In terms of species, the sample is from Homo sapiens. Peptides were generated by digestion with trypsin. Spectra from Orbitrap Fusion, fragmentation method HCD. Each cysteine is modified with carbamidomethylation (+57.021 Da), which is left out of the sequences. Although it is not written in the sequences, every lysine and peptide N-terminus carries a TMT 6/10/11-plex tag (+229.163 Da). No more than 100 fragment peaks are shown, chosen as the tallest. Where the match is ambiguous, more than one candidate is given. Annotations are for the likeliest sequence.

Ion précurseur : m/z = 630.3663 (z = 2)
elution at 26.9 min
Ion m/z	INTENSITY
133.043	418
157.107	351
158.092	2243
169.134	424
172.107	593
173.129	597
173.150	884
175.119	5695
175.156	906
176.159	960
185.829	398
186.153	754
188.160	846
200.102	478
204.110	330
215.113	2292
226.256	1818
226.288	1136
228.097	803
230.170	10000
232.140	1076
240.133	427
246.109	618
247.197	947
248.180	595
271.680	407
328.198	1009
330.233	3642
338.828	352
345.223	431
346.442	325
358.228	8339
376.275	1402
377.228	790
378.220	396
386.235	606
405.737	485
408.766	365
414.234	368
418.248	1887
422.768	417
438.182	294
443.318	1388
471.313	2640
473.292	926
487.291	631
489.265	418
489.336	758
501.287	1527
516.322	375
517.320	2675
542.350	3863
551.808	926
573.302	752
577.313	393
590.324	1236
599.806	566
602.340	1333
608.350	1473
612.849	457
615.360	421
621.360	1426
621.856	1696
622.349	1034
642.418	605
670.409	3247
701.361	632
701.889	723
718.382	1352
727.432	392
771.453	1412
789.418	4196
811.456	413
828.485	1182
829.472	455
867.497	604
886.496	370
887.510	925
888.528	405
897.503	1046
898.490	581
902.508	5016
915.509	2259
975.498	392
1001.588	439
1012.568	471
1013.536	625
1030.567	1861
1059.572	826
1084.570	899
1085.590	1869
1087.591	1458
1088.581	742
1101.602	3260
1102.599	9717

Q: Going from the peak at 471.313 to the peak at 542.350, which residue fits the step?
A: They sit 71.037 apart, and that matches alanine (A) (residue mass 71.037).

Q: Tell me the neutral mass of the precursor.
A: First m/z − 1.00728, then × 2: 1258.718 Da.

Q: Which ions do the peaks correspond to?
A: 175.119: y1, 232.140: y2, 345.223: y3, 590.324: y6, 718.382: y7, 789.418: y8, 902.508: y9, 358.228: b1, 471.313: b2, 542.350: b3, 670.409: b4, 771.453: b5, 828.485: b6, 915.509: b7, 157.107: y1-H2O, 158.092: y1-NH3, 215.113: y2-NH3, 328.198: y3-NH3, 573.302: y6-NH3, 701.361: y7-NH3, 811.456: b6-NH3, 897.503: b7-H2O, 898.490: b7-NH3, 330.233: a1, 443.318: a2, 642.418: a4, 887.510: a7, 621.360: prec-H2O++, 621.856: prec-NH3++, 172.107: int(AQ-CO), 200.102: int(AQ), 228.097: int(TGS-H2O), 246.109: int(TGS), 414.234: int(LAQT), 230.170: whole tag

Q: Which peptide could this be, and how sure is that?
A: QLAQTGSLGR (0.99)

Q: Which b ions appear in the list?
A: b1, b2, b3, b4, b5, b6 and b7.